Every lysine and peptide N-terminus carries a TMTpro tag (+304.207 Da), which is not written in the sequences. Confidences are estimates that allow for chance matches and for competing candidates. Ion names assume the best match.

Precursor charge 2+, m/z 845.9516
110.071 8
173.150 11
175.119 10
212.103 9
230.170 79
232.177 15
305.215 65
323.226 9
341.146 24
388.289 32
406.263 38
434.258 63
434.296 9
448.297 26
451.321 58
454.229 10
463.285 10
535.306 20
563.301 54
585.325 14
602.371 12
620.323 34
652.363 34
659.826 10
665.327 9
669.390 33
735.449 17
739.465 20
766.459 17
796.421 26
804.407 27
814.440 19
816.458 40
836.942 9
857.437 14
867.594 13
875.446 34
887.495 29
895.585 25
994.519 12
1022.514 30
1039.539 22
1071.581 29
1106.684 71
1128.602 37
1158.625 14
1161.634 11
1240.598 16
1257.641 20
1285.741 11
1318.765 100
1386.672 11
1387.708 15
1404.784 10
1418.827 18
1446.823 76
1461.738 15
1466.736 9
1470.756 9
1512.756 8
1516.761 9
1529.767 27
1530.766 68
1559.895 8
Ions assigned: 305.215 = cleaved tag | 406.263 = a1 | 434.258 = b1 | 434.296 = y1-NH3 | 451.321 = y1 | 535.306 = a2 | 563.301 = b2 | 620.323 = b3 | 652.363 = y2-NH3 | 669.390 = y2 | 804.407 = b5 | 816.458 = y3 | 836.942 = parent-H2O 2+ | 857.437 = b6-H2O | 875.446 = b6 | 887.495 = y4 | 994.519 = a7 | 1022.514 = b7 | 1071.581 = y6 | 1128.602 = y7 | 1257.641 = y8
Best candidate: EEGPSAFW[Dioxidation]K, 90%
Modifications: dioxidation on W8
Formula: C65[13C]14H117N13[15N]4O23
Precursor mass error: +1.6 ppm
Cleavages seen: 7 of 8
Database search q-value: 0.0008
Protein match: Electrogenic aspartate/glutamate antiporter SLC25A12, mitochondrial (Slc25a12, Q8BH59)
Position in protein: 570-578
Taxon: Mus musculus
Neutral mass: 1689.889 Da

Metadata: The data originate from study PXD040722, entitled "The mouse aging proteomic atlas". The sample under study is from Mus musculus. Sample conditions: strain: C57BL/6J; genotype: wild type; mixed in run: ages 6, 15, 24 and 30 months. Proteins were proteolysed with trypsin. The instrument in this experiment was Orbitrap Fusion Lumos.